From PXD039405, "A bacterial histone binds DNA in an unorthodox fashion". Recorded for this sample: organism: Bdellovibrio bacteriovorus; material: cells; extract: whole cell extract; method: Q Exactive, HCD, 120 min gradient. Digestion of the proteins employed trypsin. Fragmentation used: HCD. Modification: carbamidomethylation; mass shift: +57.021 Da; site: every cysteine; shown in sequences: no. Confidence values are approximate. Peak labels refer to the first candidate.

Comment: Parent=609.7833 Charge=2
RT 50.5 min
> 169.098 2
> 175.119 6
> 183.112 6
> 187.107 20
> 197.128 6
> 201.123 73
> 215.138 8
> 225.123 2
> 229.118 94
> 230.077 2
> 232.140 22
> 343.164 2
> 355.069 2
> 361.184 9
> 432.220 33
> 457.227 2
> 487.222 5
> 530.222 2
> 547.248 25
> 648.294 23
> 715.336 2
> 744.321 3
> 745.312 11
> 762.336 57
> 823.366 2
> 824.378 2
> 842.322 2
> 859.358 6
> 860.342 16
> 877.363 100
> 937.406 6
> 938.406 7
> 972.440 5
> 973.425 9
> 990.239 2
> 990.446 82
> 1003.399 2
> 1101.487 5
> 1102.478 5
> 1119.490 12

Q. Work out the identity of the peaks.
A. 175.119 y1 | 201.123 a2 | 229.118 b2 | 230.077 DN internal | 232.140 y2 | 361.184 y3 | 432.220 y4 | 457.227 b4 | 530.222 y5-NH3 | 547.248 y5 | 648.294 y6 | 744.321 y7-H2O | 745.312 y7-NH3 | 762.336 y7 | 859.358 y8-H2O | 860.342 y8-NH3 | 877.363 y8 | 972.440 y9-H2O | 973.425 y9-NH3 | 990.446 y9 | 1101.487 y10-H2O | 1119.490 y10

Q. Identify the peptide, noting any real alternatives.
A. {"VEIDNTDAEGR": 0.99}

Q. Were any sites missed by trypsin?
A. None present.

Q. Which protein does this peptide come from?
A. Aminopeptidase (AZI86_18895, A0A150WDK2, Bdellovibrio bacteriovorus), residues 357 to 367; it is shared, with other genes numbering 3.